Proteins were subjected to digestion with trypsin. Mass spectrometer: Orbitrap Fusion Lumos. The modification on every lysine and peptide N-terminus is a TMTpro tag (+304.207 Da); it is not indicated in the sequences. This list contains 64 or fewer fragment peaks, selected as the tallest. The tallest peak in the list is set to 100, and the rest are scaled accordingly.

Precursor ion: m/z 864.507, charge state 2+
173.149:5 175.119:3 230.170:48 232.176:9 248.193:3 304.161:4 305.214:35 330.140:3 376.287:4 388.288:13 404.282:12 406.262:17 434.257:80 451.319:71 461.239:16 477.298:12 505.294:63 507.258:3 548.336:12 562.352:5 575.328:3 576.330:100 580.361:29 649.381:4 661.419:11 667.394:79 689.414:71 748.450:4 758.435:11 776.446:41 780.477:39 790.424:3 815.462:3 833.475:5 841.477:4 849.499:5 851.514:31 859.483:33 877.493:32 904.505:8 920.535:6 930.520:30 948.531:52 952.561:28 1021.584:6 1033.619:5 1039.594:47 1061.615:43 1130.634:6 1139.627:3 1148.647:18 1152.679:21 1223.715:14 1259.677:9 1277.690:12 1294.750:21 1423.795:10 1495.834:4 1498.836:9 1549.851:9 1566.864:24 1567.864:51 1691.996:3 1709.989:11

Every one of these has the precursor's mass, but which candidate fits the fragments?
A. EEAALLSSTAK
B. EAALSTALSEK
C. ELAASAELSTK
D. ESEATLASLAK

Which one? B, EAALSTALSEK. b and y ions matched to peaks: 4 for A, 20 for B, 8 for C and 4 for D.

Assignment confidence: very high, 99%
Assigned peaks:
* 451.319 = y1
* 580.361 = y2
* 667.394 = y3
* 780.477 = y4
* 851.514 = y5
* 952.561 = y6
* 1039.594 = y7
* 1152.679 = y8
* 1223.715 = y9
* 1294.750 = y10
* 434.257 = b1
* 505.294 = b2
* 576.330 = b3
* 689.414 = b4
* 776.446 = b5
* 877.493 = b6
* 948.531 = b7
* 1061.615 = b8
* 1148.647 = b9
* 1277.690 = b10
* 562.352 = y2-H2O
* 649.381 = y3-H2O
* 1021.584 = y7-H2O
* 758.435 = b5-H2O
* 859.483 = b6-H2O
* 930.520 = b7-H2O
* 1130.634 = b9-H2O
* 1259.677 = b10-H2O
* 406.262 = a1
* 477.298 = a2
* 548.336 = a3
* 661.419 = a4
* 748.450 = a5
* 849.499 = a6
* 920.535 = a7
* 1033.619 = a8
* 305.214 = whole tag